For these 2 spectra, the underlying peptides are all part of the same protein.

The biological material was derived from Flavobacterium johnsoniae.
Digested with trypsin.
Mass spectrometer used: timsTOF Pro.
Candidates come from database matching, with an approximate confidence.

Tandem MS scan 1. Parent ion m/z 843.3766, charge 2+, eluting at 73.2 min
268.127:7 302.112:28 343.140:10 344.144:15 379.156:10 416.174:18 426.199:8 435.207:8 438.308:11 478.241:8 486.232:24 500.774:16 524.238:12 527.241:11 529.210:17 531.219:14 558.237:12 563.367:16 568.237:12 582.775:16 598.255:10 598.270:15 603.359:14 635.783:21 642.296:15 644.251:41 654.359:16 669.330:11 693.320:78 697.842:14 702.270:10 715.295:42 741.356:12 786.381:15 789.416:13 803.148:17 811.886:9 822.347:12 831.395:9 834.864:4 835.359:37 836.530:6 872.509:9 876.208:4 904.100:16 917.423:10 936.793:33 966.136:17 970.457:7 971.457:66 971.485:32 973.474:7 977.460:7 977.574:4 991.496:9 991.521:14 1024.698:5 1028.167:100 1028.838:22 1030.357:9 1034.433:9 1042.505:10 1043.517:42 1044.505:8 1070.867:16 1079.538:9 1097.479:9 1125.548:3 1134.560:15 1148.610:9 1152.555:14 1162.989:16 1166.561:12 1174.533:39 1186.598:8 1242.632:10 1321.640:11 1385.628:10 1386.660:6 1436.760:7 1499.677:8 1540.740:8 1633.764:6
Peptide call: WDPNMAPYIYMER
Probability correct: 0.99
Peak labels:
302.112,b2
435.207,y3
486.232,y7^2+
598.270,y4
635.783,y10-17^2+
644.251,b5
715.295,b6
834.864,precursor-17^2+
971.457,y7
1042.505,y8
1499.677,y12

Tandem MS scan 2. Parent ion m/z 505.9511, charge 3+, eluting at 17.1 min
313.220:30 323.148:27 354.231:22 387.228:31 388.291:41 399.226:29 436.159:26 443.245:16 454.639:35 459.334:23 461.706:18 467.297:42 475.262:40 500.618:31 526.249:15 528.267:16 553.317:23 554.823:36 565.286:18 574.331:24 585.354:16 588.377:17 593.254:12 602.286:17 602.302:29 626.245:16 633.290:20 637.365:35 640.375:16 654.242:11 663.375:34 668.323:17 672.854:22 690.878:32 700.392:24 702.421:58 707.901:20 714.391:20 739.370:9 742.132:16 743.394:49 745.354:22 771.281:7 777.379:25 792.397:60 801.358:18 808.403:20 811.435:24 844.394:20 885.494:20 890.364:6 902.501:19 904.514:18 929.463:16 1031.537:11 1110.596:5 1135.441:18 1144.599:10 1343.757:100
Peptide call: TAAKIEEANEALKK
Probability correct: 0.99
Peak labels:
387.228,y7^2+
388.291,y3
443.245,y8-17^2+
459.334,y4
467.297,b5-18
588.377,y5
663.375,y12-18^2+
702.421,y6
707.901,y13^2+
743.394,b7
902.501,y8
1031.537,y9
1144.599,y10
1343.757,y12

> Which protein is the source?
Small ribosomal subunit protein uS2 (rpsB, A5FJG9).

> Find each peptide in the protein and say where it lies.
WDPNMAPYIYMER (24-36), TAAKIEEANEALKK (47-60).

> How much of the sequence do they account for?
Coverage = 27/254 residues = 11%.